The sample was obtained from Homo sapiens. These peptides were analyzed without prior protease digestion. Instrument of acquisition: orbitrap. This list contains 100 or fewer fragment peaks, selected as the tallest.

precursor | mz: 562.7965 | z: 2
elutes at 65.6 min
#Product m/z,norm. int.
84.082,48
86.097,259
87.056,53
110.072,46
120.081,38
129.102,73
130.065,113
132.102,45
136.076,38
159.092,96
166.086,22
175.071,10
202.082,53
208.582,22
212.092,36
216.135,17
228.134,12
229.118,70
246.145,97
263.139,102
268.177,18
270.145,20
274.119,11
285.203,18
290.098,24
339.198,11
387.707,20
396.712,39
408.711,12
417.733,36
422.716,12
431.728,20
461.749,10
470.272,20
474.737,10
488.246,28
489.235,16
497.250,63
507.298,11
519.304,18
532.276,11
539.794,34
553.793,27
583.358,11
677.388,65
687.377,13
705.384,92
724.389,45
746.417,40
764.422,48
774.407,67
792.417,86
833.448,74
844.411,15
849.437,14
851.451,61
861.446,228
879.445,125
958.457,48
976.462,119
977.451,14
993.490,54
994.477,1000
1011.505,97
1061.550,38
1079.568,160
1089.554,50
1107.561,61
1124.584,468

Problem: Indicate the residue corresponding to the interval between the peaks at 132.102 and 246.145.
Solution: Measured gap 114.043 versus residue mass 114.043: a match to asparagine (N).

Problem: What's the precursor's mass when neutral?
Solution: M = (m/z − 1.00728) × 2 = 1123.578 Da.

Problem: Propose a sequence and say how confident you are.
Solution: KRFSWSSNL
Match probability: 0.99

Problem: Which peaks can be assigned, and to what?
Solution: 84.08 -> immonium K-NH3 | 86.10 -> immonium L/I | 87.06 -> immonium N | 120.08 -> immonium F | 132.10 -> y(1) | 159.09 -> immonium W | 228.13 -> y(2)-H2O | 229.12 -> y(2)-NH3 | 246.15 -> y(2) | 268.18 -> b(2)-NH3 | 285.20 -> b(2) | 387.71 -> b(6)-H2O^2 | 396.71 -> b(6)^2 | 488.25 -> b(8)-H2O^2 | 497.25 -> b(8)^2 | 519.30 -> b(4) | 553.79 -> p-H2O^2 | 677.39 -> a(5) | 687.38 -> b(5)-H2O | 705.38 -> b(5) | 764.42 -> a(6) | 774.41 -> b(6)-H2O | 792.42 -> b(6) | 851.45 -> a(7) | 879.45 -> b(7) | 976.46 -> b(8)-NH3 | 993.49 -> b(8) | 1124.58 -> p

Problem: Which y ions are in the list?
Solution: y1 and y2.

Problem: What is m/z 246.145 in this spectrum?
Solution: It is y(2) at m/z 246.145: the last 2 residues (NL), charge 1+.